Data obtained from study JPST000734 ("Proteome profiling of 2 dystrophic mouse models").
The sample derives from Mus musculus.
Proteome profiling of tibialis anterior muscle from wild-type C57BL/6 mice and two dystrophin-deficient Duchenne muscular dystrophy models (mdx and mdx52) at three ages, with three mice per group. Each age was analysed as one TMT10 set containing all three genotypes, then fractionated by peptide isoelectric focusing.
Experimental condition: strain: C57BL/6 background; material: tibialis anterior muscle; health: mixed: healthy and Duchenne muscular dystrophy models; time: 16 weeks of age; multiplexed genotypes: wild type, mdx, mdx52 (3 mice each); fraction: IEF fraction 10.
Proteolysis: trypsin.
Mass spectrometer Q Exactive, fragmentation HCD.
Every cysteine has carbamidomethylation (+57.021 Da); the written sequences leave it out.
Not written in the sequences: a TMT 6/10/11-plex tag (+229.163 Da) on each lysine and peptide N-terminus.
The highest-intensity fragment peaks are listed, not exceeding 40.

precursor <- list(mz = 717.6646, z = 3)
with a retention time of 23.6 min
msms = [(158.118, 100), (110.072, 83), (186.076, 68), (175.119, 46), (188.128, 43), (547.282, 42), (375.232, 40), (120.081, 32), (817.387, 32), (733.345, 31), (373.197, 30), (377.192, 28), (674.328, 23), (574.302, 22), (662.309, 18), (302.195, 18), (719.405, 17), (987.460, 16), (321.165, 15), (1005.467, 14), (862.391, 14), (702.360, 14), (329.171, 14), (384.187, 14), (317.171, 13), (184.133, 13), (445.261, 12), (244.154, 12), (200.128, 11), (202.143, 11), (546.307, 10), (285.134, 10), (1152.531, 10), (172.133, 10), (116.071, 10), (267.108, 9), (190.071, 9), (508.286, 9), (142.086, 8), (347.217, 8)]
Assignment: SQEQDTSFHEAN[+0.9840]GDTVR [99%]
PTMs: deamidation on N12
Precursor error: +0.2 ppm
Source protein: Serine/threonine/tyrosine-interacting-like protein 2 (Styxl2, Q148W8)
Location: 966-982
Organism: Mus musculus
Measured neutral mass: 2149.972 Da
Residues whose order the peaks leave open: S1-Q2, T6-S7, G13-D14, T15-V16
Ions assigned: 110.072 [Imm-H], 120.081 [Imm-F], 175.119 [y1], 267.108 [HE internal], 285.134 [FH internal], 375.232 [y3], 445.261 [b2], 546.307 [a3], 547.282 [y5], 574.302 [b3], 662.309 [y6], 702.360 [b4], 733.345 [y7], 817.387 [b5], 862.391 [y8], 987.460 [b7-H2O], 1005.467 [b7], 1152.531 [b8]